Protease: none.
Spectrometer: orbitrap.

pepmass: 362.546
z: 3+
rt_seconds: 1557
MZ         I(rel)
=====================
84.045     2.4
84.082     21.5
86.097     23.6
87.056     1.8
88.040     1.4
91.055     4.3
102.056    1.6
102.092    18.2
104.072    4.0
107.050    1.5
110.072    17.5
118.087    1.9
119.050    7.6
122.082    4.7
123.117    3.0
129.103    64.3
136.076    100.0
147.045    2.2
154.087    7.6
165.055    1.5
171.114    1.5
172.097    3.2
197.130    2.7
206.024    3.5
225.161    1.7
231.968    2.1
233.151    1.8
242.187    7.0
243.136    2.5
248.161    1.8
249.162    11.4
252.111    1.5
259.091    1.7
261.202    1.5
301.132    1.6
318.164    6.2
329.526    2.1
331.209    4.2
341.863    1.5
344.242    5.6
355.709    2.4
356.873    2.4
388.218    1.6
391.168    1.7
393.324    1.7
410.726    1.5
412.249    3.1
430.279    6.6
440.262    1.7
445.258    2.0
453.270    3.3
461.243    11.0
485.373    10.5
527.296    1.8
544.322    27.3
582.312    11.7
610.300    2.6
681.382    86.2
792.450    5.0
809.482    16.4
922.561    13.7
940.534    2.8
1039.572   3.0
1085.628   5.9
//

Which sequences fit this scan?
YLKHNVRGV, 0.99

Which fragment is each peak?
immonium K-NH3	84.082
immonium L/I	86.097
immonium N	87.056
immonium H	110.072
y1	118.087
immonium Y	136.076
internal LK	242.187
a2	249.162
internal HN	252.111
y3	331.209
precursor-NH3^3	356.873
y4	430.279
y8-NH3^2	453.270
y5-NH3	527.296
y5	544.322
y6	681.382
y7-NH3	792.450
y7	809.482
y8	922.561
precursor	1085.628